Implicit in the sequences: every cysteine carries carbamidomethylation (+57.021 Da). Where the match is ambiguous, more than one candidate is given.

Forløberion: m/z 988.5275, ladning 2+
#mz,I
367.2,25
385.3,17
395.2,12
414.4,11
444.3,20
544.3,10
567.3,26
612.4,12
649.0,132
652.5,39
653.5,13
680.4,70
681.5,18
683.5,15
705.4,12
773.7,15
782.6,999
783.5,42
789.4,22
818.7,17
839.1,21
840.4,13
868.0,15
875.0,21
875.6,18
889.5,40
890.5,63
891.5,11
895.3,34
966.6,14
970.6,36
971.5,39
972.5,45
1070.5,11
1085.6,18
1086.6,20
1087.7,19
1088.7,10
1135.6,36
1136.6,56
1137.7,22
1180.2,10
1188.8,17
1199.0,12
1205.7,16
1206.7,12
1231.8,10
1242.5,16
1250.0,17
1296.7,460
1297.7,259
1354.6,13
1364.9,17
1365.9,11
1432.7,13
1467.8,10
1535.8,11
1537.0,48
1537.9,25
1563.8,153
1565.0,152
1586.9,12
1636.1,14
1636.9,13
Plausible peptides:
- ELGIPGIPNICESVQIAR[+10.0083] | 0.90
Modified residues: a heavy SILAC label on R18 | Molecular formula: C79[13C]6H144N20[15N]4O27S | Theoretical neutral mass: 1975.0436 Da | Precursor mass error: -1.6 ppm | Intensity explained: 71% | Backbone bonds with an ion: 5 of 17 | From protein: Dihydroorotase (pyrC, P65905) | Organism: Staphylococcus aureus | Stretches of unproven order: E1-G3, P5-G6, P8-I10, C11-R18
Peak annotations:
- 567.3: b6
- 649.0: y11++
- 652.5: a7
- 680.4: b7
- 681.5: b7 iso1
- 782.6: y14++
- 839.1: y15++
- 972.5: y8
- 1136.6: a11
- 1296.7: y11
- 1297.7: y11 iso1
- 1563.8: y14
- 1565.0: y14 iso1

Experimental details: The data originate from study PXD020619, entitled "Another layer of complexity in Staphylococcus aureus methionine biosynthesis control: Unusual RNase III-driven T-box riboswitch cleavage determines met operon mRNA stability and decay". Derived from Staphylococcus aureus subsp. aureus str. Newman. The sample: strain: Newman; material: cells; medium: chemically defined medium without methionine; treatment: methionine addition after methionine deprivation; dose: 10 mM methionine. Protease used: trypsin. The fragment scans are low resolution (about ±0.5 m/z).